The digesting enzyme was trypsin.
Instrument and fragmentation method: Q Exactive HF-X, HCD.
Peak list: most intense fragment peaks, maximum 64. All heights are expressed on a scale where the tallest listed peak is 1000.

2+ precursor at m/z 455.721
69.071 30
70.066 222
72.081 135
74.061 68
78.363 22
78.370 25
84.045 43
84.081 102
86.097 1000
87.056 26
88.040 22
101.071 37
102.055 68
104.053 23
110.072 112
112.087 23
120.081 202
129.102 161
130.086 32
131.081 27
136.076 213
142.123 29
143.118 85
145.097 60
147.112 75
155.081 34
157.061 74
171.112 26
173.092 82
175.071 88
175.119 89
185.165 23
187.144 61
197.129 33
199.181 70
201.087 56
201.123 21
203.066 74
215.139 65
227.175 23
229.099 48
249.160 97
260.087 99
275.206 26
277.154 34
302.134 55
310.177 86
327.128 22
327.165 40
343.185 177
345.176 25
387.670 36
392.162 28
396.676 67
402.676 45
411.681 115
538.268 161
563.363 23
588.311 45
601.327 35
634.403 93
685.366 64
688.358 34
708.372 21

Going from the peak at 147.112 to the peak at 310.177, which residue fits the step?
They sit 163.065 apart, and that matches tyrosine (Y) (residue mass 163.063).

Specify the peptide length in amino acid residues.
Length: 8 residues.

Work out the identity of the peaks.
70.066 (P immonium), 84.081 (K-NH3 immonium), 86.097 (L/I immonium), 88.040 (D immonium), 104.053 (M immonium), 129.102 (y1-H2O), 130.086 (y1-NH3), 136.076 (Y immonium), 143.118 (internal GI-CO), 147.112 (y1), 171.112 (internal GI), 175.071 (a2), 203.066 (b2), 229.099 (internal PM), 260.087 (b3), 310.177 (y2), 392.162 (internal PMY), 538.268 (y4), 708.372 (y6)

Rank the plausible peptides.
SDGIPMYK (0.99)